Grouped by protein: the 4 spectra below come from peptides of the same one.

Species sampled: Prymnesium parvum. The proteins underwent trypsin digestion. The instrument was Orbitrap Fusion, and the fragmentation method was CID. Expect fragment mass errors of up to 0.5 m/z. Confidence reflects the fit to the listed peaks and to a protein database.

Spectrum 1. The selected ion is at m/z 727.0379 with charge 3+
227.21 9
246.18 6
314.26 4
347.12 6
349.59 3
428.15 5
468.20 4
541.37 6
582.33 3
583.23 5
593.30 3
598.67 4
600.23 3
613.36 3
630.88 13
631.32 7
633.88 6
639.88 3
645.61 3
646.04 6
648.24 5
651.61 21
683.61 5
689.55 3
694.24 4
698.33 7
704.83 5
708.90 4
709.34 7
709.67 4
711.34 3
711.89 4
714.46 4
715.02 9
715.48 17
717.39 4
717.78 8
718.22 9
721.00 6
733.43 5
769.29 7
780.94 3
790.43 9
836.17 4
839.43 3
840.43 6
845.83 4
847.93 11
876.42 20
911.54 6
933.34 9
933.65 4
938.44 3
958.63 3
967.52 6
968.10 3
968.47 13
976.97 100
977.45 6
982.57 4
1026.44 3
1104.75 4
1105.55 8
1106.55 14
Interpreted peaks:
976.97 → y20^2+
651.61 → y20^3+
876.42 → y18^2+
847.93 → y17^2+
790.43 → y16^2+
933.34 → y19^2+
227.21 → b2
698.33 → y6
967.52 → b20^2+
246.18 → y2
911.54 → y9
840.43 → y8
733.43 → y15^2+
314.26 → b3
714.46 → b7
600.23 → b6
582.33 → b6-18
Candidate peptides:
1) LLSNGDNGLVDGLAAAHSVEAR (almost certain)

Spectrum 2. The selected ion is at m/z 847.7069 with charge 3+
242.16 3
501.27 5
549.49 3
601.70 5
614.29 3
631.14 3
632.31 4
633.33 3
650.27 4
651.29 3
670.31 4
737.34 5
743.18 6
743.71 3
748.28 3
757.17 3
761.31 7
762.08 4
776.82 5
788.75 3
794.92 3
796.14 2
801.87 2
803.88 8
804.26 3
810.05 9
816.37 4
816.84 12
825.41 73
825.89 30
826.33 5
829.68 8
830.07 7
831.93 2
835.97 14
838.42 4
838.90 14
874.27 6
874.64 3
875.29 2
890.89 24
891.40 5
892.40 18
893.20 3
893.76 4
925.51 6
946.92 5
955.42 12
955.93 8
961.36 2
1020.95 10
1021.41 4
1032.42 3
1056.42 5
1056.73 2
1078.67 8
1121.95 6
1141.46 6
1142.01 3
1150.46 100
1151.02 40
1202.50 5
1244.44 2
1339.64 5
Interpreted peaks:
1150.46 → y22^2+
825.41 → y16^2+
890.89 → y17^2+
892.40 → b8
816.84 → y16-18^2+ or y16-17^2+
955.42 → y18^2+
1020.95 → y19^2+
810.05 → y23^3+
1078.67 → y20^2+
761.31 → b7
925.51 → y9
1121.95 → y21^2+
1339.64 → y13
1056.42 → y10
776.82 → y15^2+
1202.50 → b11
737.34 → y7
501.27 → b5
670.31 → y13^2+
838.42 → y8
614.29 → b6-18
242.16 → b2
549.49 → y5
Candidate peptides:
1) IQGSDMEMPGRPADMSTSTATAMR (almost certain)

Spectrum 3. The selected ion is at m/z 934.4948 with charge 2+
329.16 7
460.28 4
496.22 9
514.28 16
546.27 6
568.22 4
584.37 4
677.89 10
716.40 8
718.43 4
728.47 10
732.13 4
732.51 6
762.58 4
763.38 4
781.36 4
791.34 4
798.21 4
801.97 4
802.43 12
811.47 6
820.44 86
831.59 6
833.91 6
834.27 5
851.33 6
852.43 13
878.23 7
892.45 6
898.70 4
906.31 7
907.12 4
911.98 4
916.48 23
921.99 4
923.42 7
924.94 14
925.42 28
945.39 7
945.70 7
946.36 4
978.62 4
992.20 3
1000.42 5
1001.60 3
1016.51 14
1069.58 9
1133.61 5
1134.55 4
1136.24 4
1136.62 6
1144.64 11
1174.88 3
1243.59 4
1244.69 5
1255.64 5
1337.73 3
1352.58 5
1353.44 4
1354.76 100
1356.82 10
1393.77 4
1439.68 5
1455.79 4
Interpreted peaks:
1354.76 → y12
820.44 → y15^2+
925.42 → prec-18^2+
514.28 → b5
1016.51 → y9
852.43 → b8
1144.64 → y10
728.47 → y13^2+
677.89 → y12^2+
496.22 → b5-18
923.42 → b9
329.16 → y3-18
546.27 → y5
732.51 → y6
831.59 → y7
1136.62 → b11
1393.77 → b13
1455.79 → y13
1337.73 → y12-17
Candidate peptides:
1) LDPSTPLQANVWAQTVK (almost certain)

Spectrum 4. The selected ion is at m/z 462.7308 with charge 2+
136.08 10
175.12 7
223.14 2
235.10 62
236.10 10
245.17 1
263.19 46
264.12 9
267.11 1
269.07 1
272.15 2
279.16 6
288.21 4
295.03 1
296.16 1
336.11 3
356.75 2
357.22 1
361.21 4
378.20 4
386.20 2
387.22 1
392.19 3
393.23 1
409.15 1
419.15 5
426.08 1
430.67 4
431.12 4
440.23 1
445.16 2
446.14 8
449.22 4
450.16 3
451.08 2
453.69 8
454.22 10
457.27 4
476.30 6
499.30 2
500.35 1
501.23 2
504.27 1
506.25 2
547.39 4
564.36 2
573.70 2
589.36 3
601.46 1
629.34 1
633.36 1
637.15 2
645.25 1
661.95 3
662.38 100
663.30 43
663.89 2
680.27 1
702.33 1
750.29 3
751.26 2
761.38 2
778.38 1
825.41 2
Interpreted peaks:
662.38 → y5
235.10 → a2
263.19 → b2
663.30 → y5 isotope
453.69 → prec-18^2+
175.12 → y1
419.15 → y3
547.39 → y4
378.20 → b3
288.21 → y2
750.29 → b6
751.26 → b6 isotope
Candidate peptides:
1) YVDQMLR (almost certain)

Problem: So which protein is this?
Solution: LOV domain-containing protein (AB1Y20_009768, A0AB34K2J2).